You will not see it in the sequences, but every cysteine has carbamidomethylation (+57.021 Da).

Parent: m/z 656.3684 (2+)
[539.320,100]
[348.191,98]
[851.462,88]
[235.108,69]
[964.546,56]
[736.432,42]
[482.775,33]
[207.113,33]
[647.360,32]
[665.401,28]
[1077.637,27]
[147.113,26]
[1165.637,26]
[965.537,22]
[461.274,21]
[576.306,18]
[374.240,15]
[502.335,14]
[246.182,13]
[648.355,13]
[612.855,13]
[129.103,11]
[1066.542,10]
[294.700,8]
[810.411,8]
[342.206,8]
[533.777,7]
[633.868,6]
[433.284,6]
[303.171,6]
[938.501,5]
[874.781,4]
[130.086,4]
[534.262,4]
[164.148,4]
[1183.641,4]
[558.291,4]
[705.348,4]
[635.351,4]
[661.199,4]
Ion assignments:
147.113: y(1) +K
246.182: y(2) +V
374.240: y(3) +Q
502.335: y(4) +K
665.401: y(5) +Y
736.432: y(6) +A
851.462: y(7) +D
964.546: y(8) +L
482.775: y(8)(2+)
1077.637: y(9) +L
539.320: y(9)(2+)
612.855: y(10)(2+) +F
235.108: b(2) +SF
348.191: b(3) +L
461.274: b(4) +L
576.306: b(5) +D
810.411: b(7) +AY
938.501: b(8) +K
1066.542: b(9) +Q
533.777: b(9)(2+)
1165.637: b(10) +V
129.103: y(1)-18
130.086: y(1)-17
558.291: b(5)-18
207.113: a(2)
433.284: a(4)
647.360: parent-18(2+)
Sequence: SFLLDAYKQVK, probability 99%
Formula: C62H98N14O17
Error: -0.9 ppm
Explained intensity: 90%
Residues the ladder does not order: none

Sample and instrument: The sample: run type: standard. Fragmentation technique: HCD. Origin: chemical peptide synthesis.